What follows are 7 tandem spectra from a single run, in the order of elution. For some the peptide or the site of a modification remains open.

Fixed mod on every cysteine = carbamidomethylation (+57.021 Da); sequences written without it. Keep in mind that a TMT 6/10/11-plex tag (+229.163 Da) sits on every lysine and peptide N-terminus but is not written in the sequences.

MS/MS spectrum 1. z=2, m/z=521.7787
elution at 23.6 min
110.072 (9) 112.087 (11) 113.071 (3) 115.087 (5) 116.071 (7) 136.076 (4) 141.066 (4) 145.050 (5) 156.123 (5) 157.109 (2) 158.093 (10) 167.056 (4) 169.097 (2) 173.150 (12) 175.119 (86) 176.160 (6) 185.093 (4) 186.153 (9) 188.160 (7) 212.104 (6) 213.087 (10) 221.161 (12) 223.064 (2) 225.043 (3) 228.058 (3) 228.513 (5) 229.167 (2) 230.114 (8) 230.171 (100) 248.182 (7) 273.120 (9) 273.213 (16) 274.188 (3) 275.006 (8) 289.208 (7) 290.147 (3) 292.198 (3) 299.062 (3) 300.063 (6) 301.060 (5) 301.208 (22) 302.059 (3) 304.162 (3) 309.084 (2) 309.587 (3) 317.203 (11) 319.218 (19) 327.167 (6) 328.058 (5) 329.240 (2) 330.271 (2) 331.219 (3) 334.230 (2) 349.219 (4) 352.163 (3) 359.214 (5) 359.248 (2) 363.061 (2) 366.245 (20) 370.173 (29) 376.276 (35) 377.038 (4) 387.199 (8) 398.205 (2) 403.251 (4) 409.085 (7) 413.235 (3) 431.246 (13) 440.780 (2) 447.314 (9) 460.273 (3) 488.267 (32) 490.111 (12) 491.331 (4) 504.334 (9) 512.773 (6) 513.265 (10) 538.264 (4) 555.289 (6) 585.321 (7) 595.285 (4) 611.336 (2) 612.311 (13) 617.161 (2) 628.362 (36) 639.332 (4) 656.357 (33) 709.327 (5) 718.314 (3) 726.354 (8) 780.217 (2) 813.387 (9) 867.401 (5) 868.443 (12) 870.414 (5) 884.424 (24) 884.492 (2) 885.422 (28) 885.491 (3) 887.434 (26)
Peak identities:
ion	m/z
y1	175.119
y2	290.147
y3	387.199
y5	555.289
y6	612.311
y7	726.354
b1	317.203
b2	431.246
b3	488.267
b4	585.321
b5	656.357
b7	868.443
y1-H2O	157.109
y1-NH3	158.093
y2-NH3	273.120
y3-NH3	370.173
y5-NH3	538.264
y6-NH3	595.285
y7-NH3	709.327
b2-H2O	413.235
b5-NH3	639.332
a1	289.208
a2	403.251
a3	460.273
a5	628.362
p-H2O^2	512.773
p-NH3^2	513.265
immonium R-NH3	112.087
intact tag	230.171
Possible peptides:
#1 SNGPAPDR - 0.99
Modified residues: only the fixed ones
Precursor error: +2.1 ppm
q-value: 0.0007
From protein: Acetyl-CoA carboxylase (ACC1, Q00955)
Taxon: Saccharomyces cerevisiae
Termini: one end was not made by the enzyme

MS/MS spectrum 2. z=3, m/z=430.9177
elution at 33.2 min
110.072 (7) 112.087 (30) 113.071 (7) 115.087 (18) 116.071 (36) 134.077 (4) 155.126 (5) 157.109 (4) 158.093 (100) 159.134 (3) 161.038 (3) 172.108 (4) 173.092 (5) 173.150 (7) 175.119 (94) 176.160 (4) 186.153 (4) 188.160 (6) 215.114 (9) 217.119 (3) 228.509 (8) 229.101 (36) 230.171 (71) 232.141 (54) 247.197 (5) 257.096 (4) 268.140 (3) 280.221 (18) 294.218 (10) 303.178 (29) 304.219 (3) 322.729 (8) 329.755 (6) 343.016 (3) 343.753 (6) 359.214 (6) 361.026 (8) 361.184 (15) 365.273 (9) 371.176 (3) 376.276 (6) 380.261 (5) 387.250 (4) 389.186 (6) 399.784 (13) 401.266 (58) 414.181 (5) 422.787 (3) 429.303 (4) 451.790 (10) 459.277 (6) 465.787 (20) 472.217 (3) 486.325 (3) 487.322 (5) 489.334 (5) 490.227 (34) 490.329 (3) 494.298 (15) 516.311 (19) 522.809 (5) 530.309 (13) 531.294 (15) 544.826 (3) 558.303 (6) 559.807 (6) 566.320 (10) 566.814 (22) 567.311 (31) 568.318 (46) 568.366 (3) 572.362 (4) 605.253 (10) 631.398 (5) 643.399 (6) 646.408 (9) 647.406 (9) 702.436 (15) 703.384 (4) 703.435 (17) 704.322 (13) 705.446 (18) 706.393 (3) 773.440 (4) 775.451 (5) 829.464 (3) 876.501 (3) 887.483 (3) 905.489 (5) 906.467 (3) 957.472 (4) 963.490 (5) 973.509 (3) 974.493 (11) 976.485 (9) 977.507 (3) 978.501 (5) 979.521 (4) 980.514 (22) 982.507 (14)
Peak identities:
ion	m/z
y1	175.119
y2	232.141
y3	361.184
y4	490.227
y5	605.253
y6	704.322
b1^2	294.218
b2^2	343.753
b3^2	401.266
b4^2	465.787
b5^2	530.309
y1-H2O	157.109
y1-NH3	158.093
y2-NH3	215.114
y4-H2O	472.217
immonium R-NH3	112.087
intact tag	230.171
Possible peptides:
#1 KVDEEGR - 0.99
Modified residues: only the fixed ones
Precursor error: -2.5 ppm
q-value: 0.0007
Termini: one end was not made by the enzyme

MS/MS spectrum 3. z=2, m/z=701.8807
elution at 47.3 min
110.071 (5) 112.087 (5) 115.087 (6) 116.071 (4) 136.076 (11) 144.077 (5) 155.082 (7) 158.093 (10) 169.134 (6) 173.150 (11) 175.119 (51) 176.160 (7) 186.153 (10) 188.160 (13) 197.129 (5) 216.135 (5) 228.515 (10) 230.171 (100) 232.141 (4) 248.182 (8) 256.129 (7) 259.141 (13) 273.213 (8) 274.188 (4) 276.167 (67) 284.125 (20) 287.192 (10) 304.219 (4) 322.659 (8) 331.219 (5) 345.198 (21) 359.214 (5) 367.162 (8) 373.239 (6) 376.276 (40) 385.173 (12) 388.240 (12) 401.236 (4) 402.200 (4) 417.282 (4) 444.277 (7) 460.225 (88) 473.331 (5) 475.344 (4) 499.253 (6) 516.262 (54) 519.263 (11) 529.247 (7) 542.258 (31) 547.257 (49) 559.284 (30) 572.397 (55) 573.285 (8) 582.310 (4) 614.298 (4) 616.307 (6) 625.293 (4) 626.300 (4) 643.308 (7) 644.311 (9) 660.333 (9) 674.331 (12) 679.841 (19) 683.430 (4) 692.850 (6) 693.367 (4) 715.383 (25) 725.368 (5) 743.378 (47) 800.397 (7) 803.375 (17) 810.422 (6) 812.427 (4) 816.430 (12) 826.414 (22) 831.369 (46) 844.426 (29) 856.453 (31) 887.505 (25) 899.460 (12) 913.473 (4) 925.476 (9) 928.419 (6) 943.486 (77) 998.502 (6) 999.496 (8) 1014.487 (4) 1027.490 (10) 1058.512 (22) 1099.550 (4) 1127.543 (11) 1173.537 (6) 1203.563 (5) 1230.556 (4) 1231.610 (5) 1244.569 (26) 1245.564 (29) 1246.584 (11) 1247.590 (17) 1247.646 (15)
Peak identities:
ion	m/z
y1	376.276
y2	475.344
y3	572.397
y6	887.505
b1	287.192
b2	401.236
b3	516.262
b4	573.285
b6	831.369
b7	928.419
b8	1027.490
y4-H2O	683.430
y8-NH3	1099.550
a2	373.239
a6	803.375
a8	999.496
p-NH3^2	693.367
intact tag	230.171
Possible peptides:
#1 GNDGEEPVK - 0.99
Modified residues: only the fixed ones
Precursor error: -2.6 ppm
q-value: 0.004
From protein: Nucleolar protein 6 (NOP6, Q07623)
Taxon: Saccharomyces cerevisiae
Termini: one end was not made by the enzyme

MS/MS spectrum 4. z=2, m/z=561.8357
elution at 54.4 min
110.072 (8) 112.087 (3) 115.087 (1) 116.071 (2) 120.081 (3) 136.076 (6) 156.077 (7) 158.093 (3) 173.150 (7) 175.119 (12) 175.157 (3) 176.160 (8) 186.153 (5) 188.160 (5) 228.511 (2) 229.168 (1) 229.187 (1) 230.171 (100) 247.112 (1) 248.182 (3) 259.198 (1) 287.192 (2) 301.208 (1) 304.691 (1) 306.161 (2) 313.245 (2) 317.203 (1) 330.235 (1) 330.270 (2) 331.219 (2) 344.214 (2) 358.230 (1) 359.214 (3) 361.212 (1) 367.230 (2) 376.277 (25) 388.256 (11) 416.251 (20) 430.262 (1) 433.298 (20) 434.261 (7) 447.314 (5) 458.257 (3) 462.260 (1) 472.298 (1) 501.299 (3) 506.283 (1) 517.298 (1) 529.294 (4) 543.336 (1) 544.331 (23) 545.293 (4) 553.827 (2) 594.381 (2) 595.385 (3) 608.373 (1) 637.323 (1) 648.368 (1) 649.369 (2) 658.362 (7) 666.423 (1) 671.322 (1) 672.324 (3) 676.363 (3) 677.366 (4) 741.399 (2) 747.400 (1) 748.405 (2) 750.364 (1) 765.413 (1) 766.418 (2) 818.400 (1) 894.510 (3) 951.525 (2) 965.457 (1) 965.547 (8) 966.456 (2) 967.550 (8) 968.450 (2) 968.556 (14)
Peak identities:
ion	m/z
y1	376.277
y2	447.314
y3	594.381
b1	287.192
b2	344.214
b3	458.257
b4	529.294
b5	676.363
b6	747.400
a1	259.198
a3	430.262
a4	501.299
a5	648.368
immonium F	120.081
intact tag	230.171
Possible peptides:
#1 GGNAFAK - 0.70
#2 other - 0.30

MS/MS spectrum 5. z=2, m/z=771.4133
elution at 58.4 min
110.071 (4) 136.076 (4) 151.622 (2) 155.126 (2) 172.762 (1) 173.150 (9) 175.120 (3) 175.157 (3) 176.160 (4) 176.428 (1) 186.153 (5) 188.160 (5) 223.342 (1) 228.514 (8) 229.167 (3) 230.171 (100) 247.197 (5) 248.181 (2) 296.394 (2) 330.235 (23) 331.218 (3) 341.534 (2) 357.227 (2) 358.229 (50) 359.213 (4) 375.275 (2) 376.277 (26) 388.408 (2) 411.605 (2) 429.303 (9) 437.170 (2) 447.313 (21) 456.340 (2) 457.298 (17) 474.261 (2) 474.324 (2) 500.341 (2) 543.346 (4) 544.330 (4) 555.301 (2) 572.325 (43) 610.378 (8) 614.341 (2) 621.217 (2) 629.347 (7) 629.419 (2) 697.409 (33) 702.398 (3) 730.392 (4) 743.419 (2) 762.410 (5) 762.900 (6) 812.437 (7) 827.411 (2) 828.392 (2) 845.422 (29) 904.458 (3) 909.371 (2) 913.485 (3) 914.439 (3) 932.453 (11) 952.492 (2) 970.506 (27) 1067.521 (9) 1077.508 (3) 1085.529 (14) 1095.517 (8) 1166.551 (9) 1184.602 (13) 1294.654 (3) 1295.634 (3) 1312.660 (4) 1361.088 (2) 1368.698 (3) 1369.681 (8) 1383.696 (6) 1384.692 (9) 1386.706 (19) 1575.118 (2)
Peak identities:
ion	m/z
y1	376.277
y2	447.313
y3	610.378
y4	697.409
y5	812.437
y6	913.485
y7	970.506
y8	1085.529
y9	1184.602
b1	358.229
b2	457.298
b3	572.325
b4	629.347
b5	730.392
b6	845.422
b7	932.453
b8	1095.517
b9	1166.551
y7-H2O	952.492
y8-H2O	1067.521
b3-NH3	555.301
b6-H2O	827.411
b6-NH3	828.392
b7-H2O	914.439
b8-H2O	1077.508
a1	330.235
a2	429.303
a3	544.330
a5	702.398
a7	904.458
p-H2O^2	762.410
p-NH3^2	762.900
int. DSYA	437.170
immonium Y	136.076
intact tag	230.171
Possible peptides:
#1 QVDGTDSYAK - 0.99
Modified residues: only the fixed ones
Precursor error: -1.2 ppm
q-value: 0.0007
From protein: Ceramide synthase LAG1 (LAG1, P38703)
Taxon: Saccharomyces cerevisiae
Termini: one end was not made by the enzyme

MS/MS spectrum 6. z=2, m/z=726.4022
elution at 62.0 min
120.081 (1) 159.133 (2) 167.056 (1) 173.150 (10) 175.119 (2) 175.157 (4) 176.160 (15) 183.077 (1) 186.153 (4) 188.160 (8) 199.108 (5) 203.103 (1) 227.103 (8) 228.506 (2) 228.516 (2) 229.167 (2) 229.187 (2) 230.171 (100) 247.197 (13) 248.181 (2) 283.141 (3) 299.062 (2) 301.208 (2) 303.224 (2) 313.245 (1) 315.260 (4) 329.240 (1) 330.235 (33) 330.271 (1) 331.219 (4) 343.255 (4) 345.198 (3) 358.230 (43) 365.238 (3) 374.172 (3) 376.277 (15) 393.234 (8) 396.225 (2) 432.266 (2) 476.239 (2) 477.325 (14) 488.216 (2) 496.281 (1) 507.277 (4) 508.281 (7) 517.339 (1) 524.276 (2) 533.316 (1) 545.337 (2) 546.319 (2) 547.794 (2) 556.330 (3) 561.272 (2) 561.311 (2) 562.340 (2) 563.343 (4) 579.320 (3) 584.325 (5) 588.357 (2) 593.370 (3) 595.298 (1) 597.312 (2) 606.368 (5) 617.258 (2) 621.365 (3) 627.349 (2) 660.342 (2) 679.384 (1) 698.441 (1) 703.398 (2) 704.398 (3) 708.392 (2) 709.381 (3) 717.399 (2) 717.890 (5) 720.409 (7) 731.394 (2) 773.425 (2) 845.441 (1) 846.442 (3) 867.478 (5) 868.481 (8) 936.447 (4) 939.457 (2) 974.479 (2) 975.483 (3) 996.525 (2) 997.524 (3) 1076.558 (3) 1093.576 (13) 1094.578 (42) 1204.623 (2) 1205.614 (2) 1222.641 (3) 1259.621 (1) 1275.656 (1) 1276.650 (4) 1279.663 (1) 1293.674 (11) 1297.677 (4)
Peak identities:
ion	m/z
y1	376.277
y2	477.325
y3	606.368
y4	720.409
y5	867.478
y6	996.525
y7	1093.576
b1	358.230
b3	584.325
b4	731.394
b5	845.441
b6	974.479
y3-H2O	588.357
y7-NH3	1076.558
a1	330.235
a3	556.330
a4	703.398
int. PEF	374.172
int. PEFN	488.216
int. PEFNE	617.258
immonium F	120.081
intact tag	230.171
a4 13C	704.398
b5 13C	846.442
y5 13C	868.481
b6 13C	975.483
y6 13C	997.524
y7 13C	1094.578
Possible peptides:
#1 QPEFNETK picked at isotope +1 - 0.99
Modified residues: only the fixed ones
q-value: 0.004
From protein: Glutamate synthase [NADH] (GLT1, Q12680)
Taxon: Saccharomyces cerevisiae

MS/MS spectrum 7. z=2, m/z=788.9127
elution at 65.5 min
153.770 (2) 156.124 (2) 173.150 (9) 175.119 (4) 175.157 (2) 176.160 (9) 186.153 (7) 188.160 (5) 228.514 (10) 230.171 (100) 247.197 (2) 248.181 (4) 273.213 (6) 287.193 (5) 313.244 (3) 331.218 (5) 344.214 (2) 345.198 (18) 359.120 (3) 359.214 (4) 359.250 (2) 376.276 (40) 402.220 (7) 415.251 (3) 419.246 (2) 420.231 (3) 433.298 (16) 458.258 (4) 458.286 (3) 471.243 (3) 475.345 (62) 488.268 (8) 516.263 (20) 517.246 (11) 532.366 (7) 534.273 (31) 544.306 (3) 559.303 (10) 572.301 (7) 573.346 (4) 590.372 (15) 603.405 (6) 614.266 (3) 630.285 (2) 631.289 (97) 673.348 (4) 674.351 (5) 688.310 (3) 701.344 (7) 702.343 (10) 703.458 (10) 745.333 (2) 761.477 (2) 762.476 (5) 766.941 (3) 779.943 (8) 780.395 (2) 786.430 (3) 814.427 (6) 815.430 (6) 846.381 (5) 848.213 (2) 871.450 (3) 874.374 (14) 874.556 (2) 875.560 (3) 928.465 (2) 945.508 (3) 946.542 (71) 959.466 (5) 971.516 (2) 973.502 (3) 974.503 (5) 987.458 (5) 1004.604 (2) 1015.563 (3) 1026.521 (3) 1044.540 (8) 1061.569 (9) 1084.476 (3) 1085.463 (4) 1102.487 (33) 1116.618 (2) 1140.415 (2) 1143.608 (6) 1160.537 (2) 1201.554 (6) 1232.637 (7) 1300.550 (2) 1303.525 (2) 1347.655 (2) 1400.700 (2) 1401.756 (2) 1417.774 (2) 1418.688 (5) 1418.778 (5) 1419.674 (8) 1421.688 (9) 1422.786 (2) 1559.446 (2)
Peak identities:
ion	m/z
y1	376.276
y2	475.345
y3	590.372
y4	703.458
y7	946.542
y8	1061.569
y10	1232.637
b1	345.198
b2	402.220
b3	516.263
b4	631.289
b5	688.310
b6	745.333
b7	874.374
b8	987.458
b9	1102.487
b10	1201.554
y1-NH3	359.250
y3-NH3	573.346
y8-NH3	1044.540
b4-NH3	614.266
b9-H2O	1084.476
b9-NH3	1085.463
a3	488.268
a7	846.381
a8	959.466
int. N[Deamidated]GGE	359.120
intact tag	230.171
Possible peptides:
#1 DGNN[Deamidated]GGEIDVK - 0.99
Modified residues: deamidation on N4
Precursor error: -2.4 ppm
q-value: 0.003
From protein: Homocitrate dehydratase, mitochondrial (ACO2, P39533)
Taxon: Saccharomyces cerevisiae

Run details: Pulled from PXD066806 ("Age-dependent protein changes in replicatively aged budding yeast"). The sample under study is from Saccharomyces cerevisiae. Conditions of this sample: strain: BY4743 (diploid); material: isolated nuclei. Protease used: trypsin. Measurements were performed with Q Exactive as the instrument.